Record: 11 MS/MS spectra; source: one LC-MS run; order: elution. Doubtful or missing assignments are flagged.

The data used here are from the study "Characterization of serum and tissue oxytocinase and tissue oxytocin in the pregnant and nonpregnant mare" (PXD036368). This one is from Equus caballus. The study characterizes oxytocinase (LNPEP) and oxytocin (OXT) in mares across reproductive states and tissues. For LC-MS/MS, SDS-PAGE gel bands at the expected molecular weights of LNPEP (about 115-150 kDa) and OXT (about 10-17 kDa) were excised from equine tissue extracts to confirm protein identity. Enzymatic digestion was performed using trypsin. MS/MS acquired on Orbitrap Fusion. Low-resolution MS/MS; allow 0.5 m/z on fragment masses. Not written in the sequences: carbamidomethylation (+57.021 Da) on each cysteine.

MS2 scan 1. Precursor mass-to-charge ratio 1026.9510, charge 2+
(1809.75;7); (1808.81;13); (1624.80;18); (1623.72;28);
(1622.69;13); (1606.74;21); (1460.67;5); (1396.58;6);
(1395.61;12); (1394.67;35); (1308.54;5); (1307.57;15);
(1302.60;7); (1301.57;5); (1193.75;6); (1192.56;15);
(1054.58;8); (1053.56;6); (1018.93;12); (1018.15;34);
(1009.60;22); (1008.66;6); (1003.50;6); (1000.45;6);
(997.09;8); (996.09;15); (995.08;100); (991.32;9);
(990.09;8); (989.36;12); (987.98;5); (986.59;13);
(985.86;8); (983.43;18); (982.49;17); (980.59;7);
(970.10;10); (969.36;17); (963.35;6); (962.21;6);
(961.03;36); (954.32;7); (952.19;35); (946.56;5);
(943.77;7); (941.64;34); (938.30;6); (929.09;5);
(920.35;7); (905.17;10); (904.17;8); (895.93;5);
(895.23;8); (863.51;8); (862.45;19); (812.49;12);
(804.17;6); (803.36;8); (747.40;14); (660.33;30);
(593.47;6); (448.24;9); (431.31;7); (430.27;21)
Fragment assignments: no assignments
Proposed sequence: unknown

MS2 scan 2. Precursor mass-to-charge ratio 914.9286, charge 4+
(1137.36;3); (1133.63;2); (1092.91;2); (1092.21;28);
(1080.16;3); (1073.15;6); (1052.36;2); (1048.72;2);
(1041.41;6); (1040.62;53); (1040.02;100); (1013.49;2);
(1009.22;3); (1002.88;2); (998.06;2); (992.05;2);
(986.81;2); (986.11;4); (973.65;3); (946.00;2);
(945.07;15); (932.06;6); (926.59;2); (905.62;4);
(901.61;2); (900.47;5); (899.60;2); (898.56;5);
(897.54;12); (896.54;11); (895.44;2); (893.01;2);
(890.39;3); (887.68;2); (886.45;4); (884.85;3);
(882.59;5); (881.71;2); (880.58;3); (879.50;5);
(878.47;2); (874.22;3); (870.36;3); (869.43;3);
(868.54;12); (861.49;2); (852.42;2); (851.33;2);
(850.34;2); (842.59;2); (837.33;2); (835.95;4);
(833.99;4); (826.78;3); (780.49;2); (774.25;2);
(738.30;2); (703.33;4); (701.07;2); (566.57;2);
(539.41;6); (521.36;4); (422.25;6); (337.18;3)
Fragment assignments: no assignments
Proposed sequence: unassigned

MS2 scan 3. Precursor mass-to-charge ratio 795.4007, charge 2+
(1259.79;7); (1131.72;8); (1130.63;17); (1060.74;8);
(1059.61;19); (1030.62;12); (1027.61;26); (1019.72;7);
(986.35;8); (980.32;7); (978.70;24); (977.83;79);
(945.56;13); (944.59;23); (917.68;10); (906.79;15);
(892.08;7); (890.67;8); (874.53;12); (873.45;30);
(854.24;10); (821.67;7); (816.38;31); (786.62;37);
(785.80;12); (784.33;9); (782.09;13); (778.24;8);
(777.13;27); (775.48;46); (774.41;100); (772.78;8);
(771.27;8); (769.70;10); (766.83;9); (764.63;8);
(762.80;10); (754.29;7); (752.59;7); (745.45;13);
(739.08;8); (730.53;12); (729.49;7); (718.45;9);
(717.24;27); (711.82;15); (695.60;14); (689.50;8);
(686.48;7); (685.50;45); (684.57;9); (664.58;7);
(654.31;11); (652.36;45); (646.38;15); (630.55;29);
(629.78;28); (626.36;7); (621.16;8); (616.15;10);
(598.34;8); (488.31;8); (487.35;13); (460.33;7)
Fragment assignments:
460.33 b4
487.35 y4
598.34 y5-H2O
646.38 b6
695.60 y13 2+
717.24 b7 or y6
739.08 y14 2+
774.41 y7
775.48 y7 isotope
786.62 precursor-H2O 2+
816.38 b8
873.45 y8 or b9
944.59 y9
945.56 y9 isotope
1059.61 y10
1060.74 y10 isotope
1130.63 y11
1131.72 y11 isotope
Proposed sequence: ISMQADAVGTEALQR (0.99)
Bond coverage: 7 of 14
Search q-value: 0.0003

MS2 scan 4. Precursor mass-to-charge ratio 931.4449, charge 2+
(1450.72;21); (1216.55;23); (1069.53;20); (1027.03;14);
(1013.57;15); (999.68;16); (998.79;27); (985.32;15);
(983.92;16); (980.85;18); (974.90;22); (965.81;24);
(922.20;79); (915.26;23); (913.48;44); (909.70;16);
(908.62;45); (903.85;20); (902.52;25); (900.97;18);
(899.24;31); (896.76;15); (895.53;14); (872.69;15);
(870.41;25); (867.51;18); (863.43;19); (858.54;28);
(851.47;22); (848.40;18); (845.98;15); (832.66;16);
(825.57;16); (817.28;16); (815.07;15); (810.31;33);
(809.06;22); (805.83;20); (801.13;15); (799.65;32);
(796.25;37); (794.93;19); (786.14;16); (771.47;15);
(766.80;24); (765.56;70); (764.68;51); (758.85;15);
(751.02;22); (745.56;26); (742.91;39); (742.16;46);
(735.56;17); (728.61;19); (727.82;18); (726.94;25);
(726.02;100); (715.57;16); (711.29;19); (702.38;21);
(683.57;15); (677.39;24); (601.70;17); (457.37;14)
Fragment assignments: no assignments
Proposed sequence: none found

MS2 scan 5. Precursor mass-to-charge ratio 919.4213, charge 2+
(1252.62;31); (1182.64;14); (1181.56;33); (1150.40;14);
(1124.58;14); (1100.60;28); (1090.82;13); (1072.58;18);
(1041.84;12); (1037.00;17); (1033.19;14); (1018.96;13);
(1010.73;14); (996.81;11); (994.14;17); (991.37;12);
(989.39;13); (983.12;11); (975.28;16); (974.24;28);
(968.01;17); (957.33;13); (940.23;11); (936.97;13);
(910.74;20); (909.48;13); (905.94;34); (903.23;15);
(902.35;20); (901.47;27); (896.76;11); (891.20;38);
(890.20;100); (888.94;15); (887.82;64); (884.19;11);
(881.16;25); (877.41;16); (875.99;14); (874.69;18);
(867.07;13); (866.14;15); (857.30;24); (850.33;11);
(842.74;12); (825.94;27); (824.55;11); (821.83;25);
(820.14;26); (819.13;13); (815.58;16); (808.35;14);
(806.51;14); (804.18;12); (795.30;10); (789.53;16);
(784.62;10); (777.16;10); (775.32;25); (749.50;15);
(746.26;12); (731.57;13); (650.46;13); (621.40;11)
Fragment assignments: no assignments
Proposed sequence: unknown

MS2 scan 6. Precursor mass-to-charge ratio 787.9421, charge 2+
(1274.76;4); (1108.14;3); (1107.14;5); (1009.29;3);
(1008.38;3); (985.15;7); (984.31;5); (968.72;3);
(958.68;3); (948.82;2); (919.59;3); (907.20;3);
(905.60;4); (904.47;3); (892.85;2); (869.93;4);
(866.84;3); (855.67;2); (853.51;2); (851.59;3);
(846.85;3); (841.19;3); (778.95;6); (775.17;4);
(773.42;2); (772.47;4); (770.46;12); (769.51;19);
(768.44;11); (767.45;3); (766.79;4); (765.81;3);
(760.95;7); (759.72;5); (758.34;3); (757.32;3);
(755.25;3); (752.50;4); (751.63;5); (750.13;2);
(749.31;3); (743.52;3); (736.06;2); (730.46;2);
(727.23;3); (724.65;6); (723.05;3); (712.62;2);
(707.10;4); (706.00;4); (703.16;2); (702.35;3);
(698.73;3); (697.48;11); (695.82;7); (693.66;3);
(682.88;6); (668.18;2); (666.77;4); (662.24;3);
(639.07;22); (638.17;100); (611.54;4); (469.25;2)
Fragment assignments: no assignments
Proposed sequence: unknown

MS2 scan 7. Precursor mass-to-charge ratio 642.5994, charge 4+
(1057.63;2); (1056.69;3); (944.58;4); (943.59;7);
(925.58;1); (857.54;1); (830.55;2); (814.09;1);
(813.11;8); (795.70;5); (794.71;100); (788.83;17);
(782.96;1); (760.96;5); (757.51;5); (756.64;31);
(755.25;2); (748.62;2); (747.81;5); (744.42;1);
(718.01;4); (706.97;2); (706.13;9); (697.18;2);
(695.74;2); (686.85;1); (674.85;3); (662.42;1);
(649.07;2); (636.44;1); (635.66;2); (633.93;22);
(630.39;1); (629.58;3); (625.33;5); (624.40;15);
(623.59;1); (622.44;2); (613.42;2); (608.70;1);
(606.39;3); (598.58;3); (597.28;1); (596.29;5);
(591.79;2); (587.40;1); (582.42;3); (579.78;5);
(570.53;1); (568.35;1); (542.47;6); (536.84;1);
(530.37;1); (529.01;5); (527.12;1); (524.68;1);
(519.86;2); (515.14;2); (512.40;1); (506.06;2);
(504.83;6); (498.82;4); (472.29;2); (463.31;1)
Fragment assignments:
706.13 y12 2+
756.64 y13 2+
788.83 y21-H2O 3+ or y21-NH3 3+
794.71 y21 3+
813.11 y14 2+
943.59 b9
944.58 b9 isotope
1056.69 b10
1057.63 b10 isotope
Proposed sequence: SVTELKGDIITNTM[+15.9949]TLGDIVFKR (0.99)
Bond coverage: 4 of 22
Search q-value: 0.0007

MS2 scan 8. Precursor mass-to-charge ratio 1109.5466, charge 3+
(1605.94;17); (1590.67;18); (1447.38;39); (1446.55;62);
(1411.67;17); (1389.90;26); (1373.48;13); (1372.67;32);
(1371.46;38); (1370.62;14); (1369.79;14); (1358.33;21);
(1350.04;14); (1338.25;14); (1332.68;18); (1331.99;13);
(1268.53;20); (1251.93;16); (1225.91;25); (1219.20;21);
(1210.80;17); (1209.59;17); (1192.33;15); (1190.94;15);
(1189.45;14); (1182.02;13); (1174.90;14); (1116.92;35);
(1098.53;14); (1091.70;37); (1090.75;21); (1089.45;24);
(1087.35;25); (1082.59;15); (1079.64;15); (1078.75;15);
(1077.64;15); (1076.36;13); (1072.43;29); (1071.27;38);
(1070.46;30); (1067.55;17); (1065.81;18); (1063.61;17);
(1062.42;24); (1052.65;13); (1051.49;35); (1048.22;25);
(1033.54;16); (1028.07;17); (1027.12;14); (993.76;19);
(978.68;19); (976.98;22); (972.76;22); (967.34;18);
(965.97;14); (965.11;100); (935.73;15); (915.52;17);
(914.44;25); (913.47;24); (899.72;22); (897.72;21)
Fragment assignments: no assignments
Proposed sequence: no peptide assigned

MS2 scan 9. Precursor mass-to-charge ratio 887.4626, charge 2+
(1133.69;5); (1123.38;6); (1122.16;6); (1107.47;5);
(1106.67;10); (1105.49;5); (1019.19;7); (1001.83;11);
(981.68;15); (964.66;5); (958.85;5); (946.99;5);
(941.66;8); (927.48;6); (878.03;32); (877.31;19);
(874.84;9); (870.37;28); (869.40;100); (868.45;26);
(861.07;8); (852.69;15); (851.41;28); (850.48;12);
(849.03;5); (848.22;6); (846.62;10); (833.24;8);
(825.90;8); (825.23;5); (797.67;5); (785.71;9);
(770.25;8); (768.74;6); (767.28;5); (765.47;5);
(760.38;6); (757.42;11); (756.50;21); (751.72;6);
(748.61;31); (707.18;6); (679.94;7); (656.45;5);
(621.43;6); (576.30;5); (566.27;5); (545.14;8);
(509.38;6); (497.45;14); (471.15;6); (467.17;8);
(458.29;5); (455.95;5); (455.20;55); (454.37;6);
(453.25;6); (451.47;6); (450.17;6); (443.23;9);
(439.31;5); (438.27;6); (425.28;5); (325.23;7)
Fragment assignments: no assignments
Proposed sequence: no peptide assigned

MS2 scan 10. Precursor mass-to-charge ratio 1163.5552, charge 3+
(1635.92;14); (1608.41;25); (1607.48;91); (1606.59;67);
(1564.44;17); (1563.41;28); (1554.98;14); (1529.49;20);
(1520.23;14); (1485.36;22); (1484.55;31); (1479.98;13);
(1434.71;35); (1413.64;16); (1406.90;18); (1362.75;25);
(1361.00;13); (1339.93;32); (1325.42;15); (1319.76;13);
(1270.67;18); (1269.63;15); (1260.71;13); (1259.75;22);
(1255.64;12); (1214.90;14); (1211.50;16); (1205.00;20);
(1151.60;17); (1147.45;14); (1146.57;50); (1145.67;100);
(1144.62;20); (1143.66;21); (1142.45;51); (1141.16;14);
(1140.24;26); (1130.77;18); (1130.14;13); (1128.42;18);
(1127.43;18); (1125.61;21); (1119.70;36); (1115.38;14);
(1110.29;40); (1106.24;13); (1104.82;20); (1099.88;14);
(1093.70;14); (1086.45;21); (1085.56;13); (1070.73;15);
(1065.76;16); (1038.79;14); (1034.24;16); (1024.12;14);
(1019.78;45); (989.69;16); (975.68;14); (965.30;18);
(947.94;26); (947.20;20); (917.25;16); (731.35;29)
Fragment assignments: no assignments
Proposed sequence: unknown

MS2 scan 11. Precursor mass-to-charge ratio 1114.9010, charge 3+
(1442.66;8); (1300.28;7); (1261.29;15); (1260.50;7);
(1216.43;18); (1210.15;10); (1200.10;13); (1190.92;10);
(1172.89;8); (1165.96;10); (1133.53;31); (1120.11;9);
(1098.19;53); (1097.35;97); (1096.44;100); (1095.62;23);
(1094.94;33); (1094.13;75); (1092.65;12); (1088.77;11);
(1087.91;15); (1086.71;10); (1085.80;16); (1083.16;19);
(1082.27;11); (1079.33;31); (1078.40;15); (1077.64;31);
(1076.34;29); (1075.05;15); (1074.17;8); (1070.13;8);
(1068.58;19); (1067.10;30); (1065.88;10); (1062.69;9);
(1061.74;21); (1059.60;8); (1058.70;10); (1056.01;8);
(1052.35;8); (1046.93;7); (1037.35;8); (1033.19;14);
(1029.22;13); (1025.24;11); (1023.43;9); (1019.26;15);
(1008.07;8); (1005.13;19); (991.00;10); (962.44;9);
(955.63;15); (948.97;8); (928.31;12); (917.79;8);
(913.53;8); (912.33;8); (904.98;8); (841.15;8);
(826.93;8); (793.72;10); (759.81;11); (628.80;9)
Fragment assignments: no assignments
Proposed sequence: none found